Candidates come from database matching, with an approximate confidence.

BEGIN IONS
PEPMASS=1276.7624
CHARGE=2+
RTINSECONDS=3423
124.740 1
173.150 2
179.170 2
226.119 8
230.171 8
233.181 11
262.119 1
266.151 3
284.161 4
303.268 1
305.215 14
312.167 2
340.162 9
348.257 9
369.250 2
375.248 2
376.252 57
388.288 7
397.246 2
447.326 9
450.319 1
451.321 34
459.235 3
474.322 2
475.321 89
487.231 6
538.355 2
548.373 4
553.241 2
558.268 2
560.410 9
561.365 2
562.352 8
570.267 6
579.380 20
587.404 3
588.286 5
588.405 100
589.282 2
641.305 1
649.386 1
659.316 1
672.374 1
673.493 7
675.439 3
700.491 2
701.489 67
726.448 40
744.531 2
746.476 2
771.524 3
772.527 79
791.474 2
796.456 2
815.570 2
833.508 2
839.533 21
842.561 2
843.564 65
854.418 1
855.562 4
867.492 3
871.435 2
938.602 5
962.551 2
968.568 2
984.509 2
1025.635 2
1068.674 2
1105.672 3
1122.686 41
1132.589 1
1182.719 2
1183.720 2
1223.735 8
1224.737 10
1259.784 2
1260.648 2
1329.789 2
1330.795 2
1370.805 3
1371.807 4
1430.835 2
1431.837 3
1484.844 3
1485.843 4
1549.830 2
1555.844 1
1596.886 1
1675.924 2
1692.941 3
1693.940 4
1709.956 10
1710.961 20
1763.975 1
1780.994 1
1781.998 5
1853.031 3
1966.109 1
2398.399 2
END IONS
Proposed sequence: (tmtpro)-AVIIAAPQNFTPSVIFQK(tmtpro) (near certain)
Theoretical neutral mass: 2551.5023 Da; Explained intensity: 84%; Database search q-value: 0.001; Source protein: AP-3 complex subunit beta-1 (AP3B1, O00203); Precursor neutral mass: 2551.510 Da; Cleavage: one end was not made by the enzyme; Residues whose order the peaks leave open: P7-Q8
Interpreted peaks: {"588.405": "b3", "475.321": "b2", "772.527": "b5", "701.489": "b4", "843.564": "b6", "376.252": "b1", "1122.686": "y7", "726.448": "y3", "451.321": "y1", "839.533": "y4", "579.380": "y2", "305.215": "cleaved tag", "1224.737": "y8 iso1", "1709.956": "y12", "560.410": "a3", "348.257": "a1", "340.162": "int PQN", "447.326": "a2", "226.119": "int PQ", "562.352": "y2-NH3", "1223.735": "y8", "673.493": "a4", "487.231": "int PQNF", "938.602": "y5", "1485.843": "y10 iso1", "284.161": "int PSV", "1693.940": "y12-NH3 iso1", "1371.807": "y9 iso1", "1431.837": "b11 iso1", "1692.941": "y12-NH3", "1370.805": "y9", "1484.844": "y10", "266.151": "int PSV-H2O", "1330.795": "b10 iso1", "815.570": "a6", "1025.635": "y6", "1430.835": "b11", "397.246": "int PSVI", "1183.720": "b9 iso1", "1329.789": "b10", "744.531": "a5", "1182.719": "b9", "1068.674": "b8", "369.250": "int IIAA", "561.365": "y2-H2O", "672.374": "int PSVIFQ", "262.119": "int NF", "1763.975": "y13-NH3", "1780.994": "y13"}

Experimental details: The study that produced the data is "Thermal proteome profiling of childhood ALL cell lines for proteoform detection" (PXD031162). Material from Homo sapiens was analysed. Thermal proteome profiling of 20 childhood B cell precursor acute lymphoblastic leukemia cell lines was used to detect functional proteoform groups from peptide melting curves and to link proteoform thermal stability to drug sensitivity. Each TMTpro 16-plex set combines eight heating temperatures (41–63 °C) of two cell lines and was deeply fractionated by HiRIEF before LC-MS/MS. Protease: trypsin. Which instrument and fragmentation? Q Exactive HF and HCD.